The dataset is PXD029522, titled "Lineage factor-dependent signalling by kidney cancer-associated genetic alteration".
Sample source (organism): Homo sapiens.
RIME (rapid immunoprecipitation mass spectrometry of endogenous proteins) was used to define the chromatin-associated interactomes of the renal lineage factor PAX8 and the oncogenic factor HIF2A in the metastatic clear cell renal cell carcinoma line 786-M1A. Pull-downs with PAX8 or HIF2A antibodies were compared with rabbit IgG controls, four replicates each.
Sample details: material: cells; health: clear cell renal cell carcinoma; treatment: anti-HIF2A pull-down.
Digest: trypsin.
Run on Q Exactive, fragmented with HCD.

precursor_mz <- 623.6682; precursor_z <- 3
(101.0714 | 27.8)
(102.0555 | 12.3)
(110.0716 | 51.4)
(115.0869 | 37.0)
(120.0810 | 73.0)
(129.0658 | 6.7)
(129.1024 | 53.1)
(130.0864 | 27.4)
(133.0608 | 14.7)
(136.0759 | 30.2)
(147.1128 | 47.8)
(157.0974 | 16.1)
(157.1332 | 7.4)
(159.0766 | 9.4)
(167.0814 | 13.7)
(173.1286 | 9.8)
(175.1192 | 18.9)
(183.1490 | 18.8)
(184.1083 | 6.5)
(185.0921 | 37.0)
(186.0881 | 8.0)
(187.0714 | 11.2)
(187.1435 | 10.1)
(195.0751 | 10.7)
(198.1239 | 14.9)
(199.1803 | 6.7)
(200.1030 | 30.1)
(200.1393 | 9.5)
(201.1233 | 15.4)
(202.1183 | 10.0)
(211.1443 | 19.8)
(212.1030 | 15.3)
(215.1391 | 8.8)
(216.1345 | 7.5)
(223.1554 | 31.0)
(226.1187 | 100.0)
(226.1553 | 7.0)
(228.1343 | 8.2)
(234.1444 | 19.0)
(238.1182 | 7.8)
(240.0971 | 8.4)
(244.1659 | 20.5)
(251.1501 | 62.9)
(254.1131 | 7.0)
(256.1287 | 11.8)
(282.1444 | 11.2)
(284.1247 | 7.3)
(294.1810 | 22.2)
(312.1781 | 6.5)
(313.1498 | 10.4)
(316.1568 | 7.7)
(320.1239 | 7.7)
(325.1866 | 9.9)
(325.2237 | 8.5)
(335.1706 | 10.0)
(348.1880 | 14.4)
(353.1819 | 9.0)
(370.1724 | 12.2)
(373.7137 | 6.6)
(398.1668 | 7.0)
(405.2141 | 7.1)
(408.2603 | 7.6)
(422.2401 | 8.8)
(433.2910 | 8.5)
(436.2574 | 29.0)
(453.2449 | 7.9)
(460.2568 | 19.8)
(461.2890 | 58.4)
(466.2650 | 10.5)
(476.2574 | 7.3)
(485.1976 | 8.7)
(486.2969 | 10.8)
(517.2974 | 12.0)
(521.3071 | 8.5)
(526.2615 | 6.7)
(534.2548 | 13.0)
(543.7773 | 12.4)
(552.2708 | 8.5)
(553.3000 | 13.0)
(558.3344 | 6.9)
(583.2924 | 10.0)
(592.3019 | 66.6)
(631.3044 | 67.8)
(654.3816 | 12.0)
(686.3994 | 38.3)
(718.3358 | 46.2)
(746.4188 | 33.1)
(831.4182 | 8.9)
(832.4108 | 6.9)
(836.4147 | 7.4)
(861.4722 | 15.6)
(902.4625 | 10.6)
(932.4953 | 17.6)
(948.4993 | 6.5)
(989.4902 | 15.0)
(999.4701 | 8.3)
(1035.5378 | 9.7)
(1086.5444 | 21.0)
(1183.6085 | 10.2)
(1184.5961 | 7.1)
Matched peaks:
  147.11 y1 +K
  234.14 y2 +S
  348.19 y3 +N
  534.25 y5 +GE
  631.30 y6 +P
  316.16 y6++
  718.34 y7 +S
  831.42 y8 +I
  902.46 y9 +A
  989.49 y10 +S
  1086.54 y11 +P
  543.78 y11++
  1183.61 y12 +P
  592.30 y12++
  251.15 b2 +HL
  461.29 b4 +PL
  558.33 b5 +P
  686.40 b6 +Q
  129.10 y1-H2O
  130.09 y1-NH3
  216.13 y2-H2O
  583.29 y12-H2O++
  223.16 a2
  433.29 a4
  238.12 PSA-H2O internal
  256.13 PSA internal
  282.14 PPS internal
  284.12 PGE internal
  353.18 PPSA internal
  398.17 PGEN internal
  436.26 PLPQ internal
  466.27 PPSAI internal
  485.20 PGENS internal
  553.30 PPSAIS internal
  101.07 imm Q
  102.06 imm E
  110.07 imm H
Candidate peptides: {"HLPLPQPPSAISPGENSK": 0.99}
Calculated mass: 1867.9792 Da
Precursor error: +1.9 ppm
Cleavages seen: 14 of 17
From protein: Endothelial PAS domain-containing protein 1 (EPAS1, Q99814)
Taxon: Homo sapiens
Precursor neutral mass: 1867.983 Da